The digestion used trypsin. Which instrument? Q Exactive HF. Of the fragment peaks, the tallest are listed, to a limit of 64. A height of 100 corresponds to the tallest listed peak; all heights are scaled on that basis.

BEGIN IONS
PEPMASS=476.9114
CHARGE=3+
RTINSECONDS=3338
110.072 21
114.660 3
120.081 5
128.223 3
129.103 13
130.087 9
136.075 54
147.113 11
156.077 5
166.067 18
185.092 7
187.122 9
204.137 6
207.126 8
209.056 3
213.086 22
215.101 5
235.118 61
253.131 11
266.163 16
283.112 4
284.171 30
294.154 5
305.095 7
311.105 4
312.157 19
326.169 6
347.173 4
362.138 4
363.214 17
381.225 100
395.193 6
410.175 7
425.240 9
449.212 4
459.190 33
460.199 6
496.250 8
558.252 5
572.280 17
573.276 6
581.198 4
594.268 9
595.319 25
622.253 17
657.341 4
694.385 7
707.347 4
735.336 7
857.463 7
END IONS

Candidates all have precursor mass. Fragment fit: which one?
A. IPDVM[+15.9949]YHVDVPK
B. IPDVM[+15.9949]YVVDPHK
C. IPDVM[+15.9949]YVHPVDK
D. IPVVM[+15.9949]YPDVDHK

B

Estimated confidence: secure, 99%
Peak assignments: imm(H) at 110.072 | y1-18 at 129.103 | y1-17 at 130.087 | imm(Y) at 136.075 | y1 at 147.113 | internal PD-28 at 185.092 | internal PH-28 at 207.126 | internal PD at 213.086 | internal DV at 215.101 | internal PH at 235.118 | y2-18 at 266.163 | internal M[+15.9949]Y-28 at 283.112 | y2 at 284.171 | internal M[+15.9949]Y at 311.105 | internal PDV at 312.157 | b3 at 326.169 | internal DVM[+15.9949] at 362.138 | y3-18 at 363.214 | y3 at 381.225 | internal VM[+15.9949]Y at 410.175 | b4 at 425.240 | internal VDPH at 449.212 | internal PDVM[+15.9949] at 459.190 | y4 at 496.250 | b5 at 572.280 | y5 at 595.319 | internal PDVM[+15.9949]Y at 622.253 | y6 at 694.385 | a6 at 707.347 | b6 at 735.336 | y7 at 857.463